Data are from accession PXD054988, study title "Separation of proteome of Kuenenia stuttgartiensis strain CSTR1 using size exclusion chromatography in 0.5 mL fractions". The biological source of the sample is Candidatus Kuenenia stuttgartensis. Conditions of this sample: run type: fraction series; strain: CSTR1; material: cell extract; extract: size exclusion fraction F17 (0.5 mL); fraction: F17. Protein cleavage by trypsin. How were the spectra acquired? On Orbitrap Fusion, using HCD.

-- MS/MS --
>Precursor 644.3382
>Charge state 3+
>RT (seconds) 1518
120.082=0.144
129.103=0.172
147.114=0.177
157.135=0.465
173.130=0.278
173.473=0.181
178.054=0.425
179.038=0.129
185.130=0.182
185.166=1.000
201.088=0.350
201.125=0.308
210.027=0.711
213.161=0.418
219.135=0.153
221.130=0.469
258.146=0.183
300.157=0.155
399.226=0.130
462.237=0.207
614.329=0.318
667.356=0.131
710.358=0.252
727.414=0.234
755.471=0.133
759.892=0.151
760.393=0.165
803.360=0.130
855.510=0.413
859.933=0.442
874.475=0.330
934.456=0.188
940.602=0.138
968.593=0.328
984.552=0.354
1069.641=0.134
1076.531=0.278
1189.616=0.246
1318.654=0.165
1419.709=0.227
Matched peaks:
  147.114 y1
  462.237 y3
  1076.531 y8
  1189.616 y9
  1318.654 y10
  1419.709 y11
  710.358 y11^2
  759.892 y12^2
  859.933 y14^2
  213.161 b2
  614.329 b11^2
  129.103 y1-H2O
  258.146 y2-H2O
  185.166 a2
  300.157 internal VAE
  399.226 internal VAEV
  760.393 y12^2 iso1
Peptide: IVAEVTELDEKEIWEK
Certainty: 99%
Not ruled out: none in contention
Mods: none | Molecular formula: C87H139N19O30 | Precursor error: -0.4 ppm | Intensity explained: 43% | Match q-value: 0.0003 | Taxon: Kuenenia stuttgartiensis | Measured neutral mass: 1929.993 Da | Termini: one end was not made by the enzyme | Order not fixed by the main ion series: I1-V2, A3-E4, D9-K11, E12-I13, W14-E15